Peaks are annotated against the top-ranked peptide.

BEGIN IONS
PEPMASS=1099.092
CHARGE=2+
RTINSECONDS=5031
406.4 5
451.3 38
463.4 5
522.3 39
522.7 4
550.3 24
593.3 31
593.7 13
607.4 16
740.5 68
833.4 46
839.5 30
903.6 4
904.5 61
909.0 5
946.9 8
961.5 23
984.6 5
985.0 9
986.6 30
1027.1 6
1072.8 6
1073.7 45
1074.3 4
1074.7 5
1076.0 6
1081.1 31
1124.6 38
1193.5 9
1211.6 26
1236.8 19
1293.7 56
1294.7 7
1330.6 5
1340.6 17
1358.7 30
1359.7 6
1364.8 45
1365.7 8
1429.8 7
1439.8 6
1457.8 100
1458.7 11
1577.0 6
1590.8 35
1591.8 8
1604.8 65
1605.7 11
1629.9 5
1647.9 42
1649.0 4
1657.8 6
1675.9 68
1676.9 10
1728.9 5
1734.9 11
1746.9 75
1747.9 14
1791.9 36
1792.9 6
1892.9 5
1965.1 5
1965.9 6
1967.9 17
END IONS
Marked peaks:
406.4	b1
451.3	y1
463.4	b2
522.3	a3 or y2
550.3	b3
593.3	y3
607.4	b4
740.5	y4
833.4	b6
839.5	y5
904.5	b7
961.5	b8
986.6	y6
1073.7	y7
1124.6	b9
1193.5	b10-H2O
1211.6	b10
1236.8	y8
1293.7	y9
1294.7	y9 isotope
1330.6	a11
1340.6	b11-H2O
1358.7	b11
1359.7	b11 isotope
1364.8	y10
1365.7	y10 isotope
1429.8	a12
1439.8	b12-H2O
1457.8	b12
1458.7	b12 isotope
1590.8	y12
1591.8	y12 isotope
1604.8	b13
1605.7	b13 isotope
1629.9	y13-H2O
1647.9	y13
1649.0	y13 isotope
1657.8	b14-H2O
1675.9	b14
1676.9	b14 isotope
1728.9	b15-H2O
1734.9	y14
1746.9	b15
1747.9	b15 isotope
1791.9	y15
1792.9	y15 isotope
Proposed sequence: [TMTpro]-TGSGPEAGYSFVFAAK[TMTpro]
How sure: 0.99
Calculated monoisotopic mass: 2196.1712 Da | Backbone bonds with an ion: 14 of 15 | Protein: D-alanyl-D-alanine carboxypeptidase (KY5_7512, A0A291QL29) | Protein positions: 306-321 | Taxon: Streptomyces formicae | Neutral mass: 2196.169 Da

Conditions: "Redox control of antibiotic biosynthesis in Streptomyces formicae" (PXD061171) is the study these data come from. Species sampled: Streptomyces formicae. Sample details: material: whole-cell biomass; medium: SFM agar; time: 5 days growth. Digestion: trypsin. MS2 spectra: CID, acquired on Orbitrap Eclipse. Fragment m/z values are accurate only to about 0.5.